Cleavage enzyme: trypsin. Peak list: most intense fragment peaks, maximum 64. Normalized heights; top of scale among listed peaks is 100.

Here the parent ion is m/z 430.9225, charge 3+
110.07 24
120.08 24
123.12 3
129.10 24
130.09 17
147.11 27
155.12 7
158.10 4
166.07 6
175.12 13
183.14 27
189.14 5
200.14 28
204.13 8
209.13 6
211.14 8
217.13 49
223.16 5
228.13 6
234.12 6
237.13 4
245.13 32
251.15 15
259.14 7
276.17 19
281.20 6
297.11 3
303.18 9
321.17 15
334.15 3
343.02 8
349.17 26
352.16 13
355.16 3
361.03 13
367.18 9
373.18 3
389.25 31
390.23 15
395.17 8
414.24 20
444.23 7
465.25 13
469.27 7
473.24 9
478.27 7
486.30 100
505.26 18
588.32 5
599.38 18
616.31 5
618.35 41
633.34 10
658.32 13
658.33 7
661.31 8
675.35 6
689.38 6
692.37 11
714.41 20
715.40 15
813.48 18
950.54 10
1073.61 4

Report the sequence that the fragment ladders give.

Neutral precursor mass: 1289.746 Da, from m/z 430.9225 at charge 3+.

y ladder, starting at 19.018 for water plus a proton, read from the C-terminus:
y1 175.12: +156.10 = R
y2 276.17: +101.05 = T
y3 389.25: +113.08 = L/I
y4 486.30: +97.05 = P
y5 599.38: +113.08 = L/I
y6 714.41: +115.03 = D
y7 813.48: +99.07 = V
y8 950.54: +137.06 = H
Remainder from the last y ion to MH+: 340.21 = unidentified residues

We read the b series from the N-terminus, starting from a proton (1.007):
b2 228.13: +227.12 = a gap that may be A + R, or L/I + N, or Q + V (this step gives no order)
b4 478.27: +250.14 = a gap that may be H + L/I (this step gives no order)
b6 692.37: +214.10 = a gap that may be D + V (this step gives no order)

Given the precursor mass, the b ion at 228.13 and the y ion at 950.54 break bonds that are 113.09 apart: L/I

Combined: <227.12>LHVDLPLTR. These steps give only the mass of each gap. L stands for leucine or isoleucine, which have the same mass.

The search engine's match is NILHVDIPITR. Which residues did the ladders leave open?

227.12 = NI (calculated 227.127)
Total: 1289.746 Da calculated, 1289.746 Da from the precursor.

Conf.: almost certain, 99%
Ions assigned:
mz,ion
110.07,immonium H
175.12,y1
200.14,a2
228.13,b2
259.14,y2-NH3
276.17,y2
352.16,internal-HVD
389.25,y3
465.25,internal-LHVD
469.27,y4-NH3
478.27,b4
486.30,y4
599.38,y5
675.35,b6-NH3
692.37,b6
714.41,y6
813.48,y7
950.54,y8